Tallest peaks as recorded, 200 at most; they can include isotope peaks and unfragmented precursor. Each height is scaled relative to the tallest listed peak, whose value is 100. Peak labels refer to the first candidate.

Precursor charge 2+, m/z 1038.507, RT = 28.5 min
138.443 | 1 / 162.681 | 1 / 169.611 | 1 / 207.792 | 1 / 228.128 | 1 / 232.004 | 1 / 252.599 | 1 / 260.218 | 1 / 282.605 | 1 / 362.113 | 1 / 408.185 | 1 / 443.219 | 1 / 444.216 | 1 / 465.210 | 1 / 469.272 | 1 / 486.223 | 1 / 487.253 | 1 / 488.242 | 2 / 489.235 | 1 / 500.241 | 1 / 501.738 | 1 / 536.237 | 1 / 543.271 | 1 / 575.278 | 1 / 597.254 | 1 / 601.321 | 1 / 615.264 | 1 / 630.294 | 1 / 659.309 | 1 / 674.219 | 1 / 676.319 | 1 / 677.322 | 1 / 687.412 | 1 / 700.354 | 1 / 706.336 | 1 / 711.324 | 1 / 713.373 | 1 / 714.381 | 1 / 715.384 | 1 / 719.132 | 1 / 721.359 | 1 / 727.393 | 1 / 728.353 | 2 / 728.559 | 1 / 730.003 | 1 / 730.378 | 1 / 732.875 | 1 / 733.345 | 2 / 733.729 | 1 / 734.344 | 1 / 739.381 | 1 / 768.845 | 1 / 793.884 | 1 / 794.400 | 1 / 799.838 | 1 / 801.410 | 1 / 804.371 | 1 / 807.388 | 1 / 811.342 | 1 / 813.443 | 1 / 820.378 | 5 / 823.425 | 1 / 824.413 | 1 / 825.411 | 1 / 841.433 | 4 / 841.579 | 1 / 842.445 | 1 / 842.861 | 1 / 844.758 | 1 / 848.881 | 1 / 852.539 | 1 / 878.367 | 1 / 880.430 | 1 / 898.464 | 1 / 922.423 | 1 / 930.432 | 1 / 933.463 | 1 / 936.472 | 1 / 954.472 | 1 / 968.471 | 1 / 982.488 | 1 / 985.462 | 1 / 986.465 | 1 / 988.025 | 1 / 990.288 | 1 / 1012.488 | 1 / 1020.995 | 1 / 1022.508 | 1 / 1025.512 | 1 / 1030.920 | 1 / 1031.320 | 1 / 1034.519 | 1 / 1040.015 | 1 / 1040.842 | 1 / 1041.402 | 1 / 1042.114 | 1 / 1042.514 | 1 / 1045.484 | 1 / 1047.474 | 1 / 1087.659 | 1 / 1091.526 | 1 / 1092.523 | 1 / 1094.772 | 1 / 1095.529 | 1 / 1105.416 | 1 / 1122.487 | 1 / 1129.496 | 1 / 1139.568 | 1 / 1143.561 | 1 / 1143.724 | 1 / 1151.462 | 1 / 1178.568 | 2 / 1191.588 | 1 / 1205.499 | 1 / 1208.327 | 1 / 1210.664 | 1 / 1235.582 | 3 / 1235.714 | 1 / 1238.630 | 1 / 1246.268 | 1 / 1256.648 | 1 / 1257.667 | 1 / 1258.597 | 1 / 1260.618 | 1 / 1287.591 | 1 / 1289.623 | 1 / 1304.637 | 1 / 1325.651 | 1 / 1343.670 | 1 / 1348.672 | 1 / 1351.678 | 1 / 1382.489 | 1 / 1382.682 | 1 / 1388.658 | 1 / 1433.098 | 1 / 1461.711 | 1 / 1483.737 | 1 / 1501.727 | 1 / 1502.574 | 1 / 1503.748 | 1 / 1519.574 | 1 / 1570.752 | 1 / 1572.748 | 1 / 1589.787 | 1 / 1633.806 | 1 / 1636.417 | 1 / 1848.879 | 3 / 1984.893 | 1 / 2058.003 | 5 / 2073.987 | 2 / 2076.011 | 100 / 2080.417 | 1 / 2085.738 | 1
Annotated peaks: 488.242 y4 | 575.278 y5 | 676.319 y6 | 733.345 y7 | 820.378 y8 | 933.463 y9 | 1034.519 y10 | 1091.526 y11 | 1178.568 y12 | 1235.582 y13 | 1348.672 y14 | 1633.806 y17 | 1848.879 y19 | 443.219 b4 | 500.241 b5 | 615.264 b6 | 728.353 b7 | 841.433 b8 | 898.464 b9 | 1042.514 b11 | 1143.561 b12 | 1256.648 b13 | 1343.670 b14 | 1501.727 b16 | 659.309 y6-NH3 | 597.254 b6-H2O | 711.324 b7-NH3 | 823.425 b8-H2O | 824.413 b8-NH3 | 968.471 b10-NH3 | 1238.630 b13-H2O | 1325.651 b14-H2O | 1382.682 b15-H2O | 1483.737 b16-H2O | 1570.752 b17-H2O | 813.443 a8 | 2076.011 precursor | 677.322 y6 13C | 734.344 y7 13C | 825.411 b8-NH3 13C | 1092.523 y11 13C
Peptide candidates:
1. NLQSGDLLGSGTISGTSPSER (firm, 99%)
Mods: none; Chemical formula: C84H142N26O35; Monoisotopic mass: 2075.0131 Da; Share of listed intensity explained: 82%; Cleavages seen: 15 of 20; Protein match: Fumarylacetoacetase (PDIGIT_LOCUS1155, A0A9W4XPR8); Position in protein: 352-372; Protein's organism: Periconia digitata; Precursor neutral mass: 2074.999 Da; Cleavage: one end was not made by the enzyme; Residues whose order the peaks leave open: N1-L2, Q3-S4, P18-R21

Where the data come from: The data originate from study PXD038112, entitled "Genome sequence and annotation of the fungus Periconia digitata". The sample was sourced from Periconia digitata. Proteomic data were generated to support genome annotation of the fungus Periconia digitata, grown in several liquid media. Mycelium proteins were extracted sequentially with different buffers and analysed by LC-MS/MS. Recorded for this sample: strain: Y3 (CNCM I-4278); material: mycelium. The protein sample was treated with trypsin for digestion. Instrument | timsTOF Pro.